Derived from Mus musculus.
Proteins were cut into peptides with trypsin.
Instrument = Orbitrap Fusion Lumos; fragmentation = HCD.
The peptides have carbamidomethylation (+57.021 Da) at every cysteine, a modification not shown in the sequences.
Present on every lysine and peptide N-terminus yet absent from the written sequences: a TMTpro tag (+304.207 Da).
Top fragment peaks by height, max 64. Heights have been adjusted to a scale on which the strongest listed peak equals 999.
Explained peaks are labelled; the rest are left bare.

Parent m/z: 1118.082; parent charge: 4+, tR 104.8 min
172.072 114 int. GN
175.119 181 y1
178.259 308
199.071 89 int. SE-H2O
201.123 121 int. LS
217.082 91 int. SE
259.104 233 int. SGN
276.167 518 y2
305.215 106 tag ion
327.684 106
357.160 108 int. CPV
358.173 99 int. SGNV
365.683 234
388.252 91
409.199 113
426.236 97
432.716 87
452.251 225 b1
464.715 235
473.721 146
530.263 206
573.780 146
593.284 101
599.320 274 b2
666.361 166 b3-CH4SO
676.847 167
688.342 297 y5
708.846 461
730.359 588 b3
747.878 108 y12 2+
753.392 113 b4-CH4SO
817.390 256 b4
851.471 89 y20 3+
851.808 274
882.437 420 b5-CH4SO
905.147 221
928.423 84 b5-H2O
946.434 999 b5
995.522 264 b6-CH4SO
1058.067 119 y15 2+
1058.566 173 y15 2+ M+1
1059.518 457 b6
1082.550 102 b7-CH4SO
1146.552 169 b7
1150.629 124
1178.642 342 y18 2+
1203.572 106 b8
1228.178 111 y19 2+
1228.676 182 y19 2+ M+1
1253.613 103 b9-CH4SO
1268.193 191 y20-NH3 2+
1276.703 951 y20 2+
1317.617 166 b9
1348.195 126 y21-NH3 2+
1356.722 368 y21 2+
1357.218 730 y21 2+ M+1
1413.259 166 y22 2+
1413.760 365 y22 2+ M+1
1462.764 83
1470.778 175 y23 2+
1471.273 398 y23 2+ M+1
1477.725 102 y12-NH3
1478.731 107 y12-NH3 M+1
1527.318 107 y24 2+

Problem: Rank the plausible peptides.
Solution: M[+15.9949]FMSELSGNVIDICPVGALTSKPYAFTARPWETR
Probability correct: 99%

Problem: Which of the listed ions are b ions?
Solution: b1, b2, b3, b4, b5, b6, b7, b8 and b9.

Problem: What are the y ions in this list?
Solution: y1, y2, y5, y12, y15, y18, y19, y20, y21, y22, y23 and y24.